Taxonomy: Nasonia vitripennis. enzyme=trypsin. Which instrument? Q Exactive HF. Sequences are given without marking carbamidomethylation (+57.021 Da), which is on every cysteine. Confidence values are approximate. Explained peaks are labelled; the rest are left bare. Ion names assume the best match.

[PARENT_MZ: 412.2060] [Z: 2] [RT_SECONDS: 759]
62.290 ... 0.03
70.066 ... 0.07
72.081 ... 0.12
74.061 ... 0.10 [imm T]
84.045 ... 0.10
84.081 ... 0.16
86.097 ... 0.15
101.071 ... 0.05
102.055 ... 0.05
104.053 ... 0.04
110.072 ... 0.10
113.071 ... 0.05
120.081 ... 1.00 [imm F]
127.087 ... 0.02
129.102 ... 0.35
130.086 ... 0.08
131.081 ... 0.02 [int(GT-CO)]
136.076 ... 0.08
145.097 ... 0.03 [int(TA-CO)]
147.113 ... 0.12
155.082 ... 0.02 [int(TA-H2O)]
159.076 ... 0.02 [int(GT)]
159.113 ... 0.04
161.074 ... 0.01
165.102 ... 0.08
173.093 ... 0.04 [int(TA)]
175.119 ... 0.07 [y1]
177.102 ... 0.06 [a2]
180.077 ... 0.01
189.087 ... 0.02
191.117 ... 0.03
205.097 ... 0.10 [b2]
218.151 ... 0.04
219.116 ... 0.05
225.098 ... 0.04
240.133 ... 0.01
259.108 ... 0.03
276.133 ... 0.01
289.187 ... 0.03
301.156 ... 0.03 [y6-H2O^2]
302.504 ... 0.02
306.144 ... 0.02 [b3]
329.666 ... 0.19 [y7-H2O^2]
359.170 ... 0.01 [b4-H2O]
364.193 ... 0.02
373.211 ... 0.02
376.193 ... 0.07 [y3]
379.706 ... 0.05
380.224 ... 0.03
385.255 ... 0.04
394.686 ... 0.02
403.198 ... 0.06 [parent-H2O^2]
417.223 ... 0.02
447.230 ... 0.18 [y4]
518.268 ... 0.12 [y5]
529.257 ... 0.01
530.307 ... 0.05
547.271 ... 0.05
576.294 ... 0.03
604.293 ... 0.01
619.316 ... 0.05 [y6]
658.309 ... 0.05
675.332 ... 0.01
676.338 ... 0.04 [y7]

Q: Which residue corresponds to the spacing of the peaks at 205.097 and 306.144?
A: With a residue mass of 101.048, threonine (T) matches the gap of 101.047.

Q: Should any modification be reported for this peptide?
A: No reportable modification.

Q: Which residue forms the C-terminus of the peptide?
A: R = arginine.

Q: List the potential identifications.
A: FGTAANSR
Assignment confidence: 99%

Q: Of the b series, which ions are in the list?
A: b2 and b3.

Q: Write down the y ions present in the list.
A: y1, y3, y4, y5, y6 and y7.

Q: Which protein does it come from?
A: Laminin subunit alpha (A0A7M7Q8R6), residues 3351 to 3358.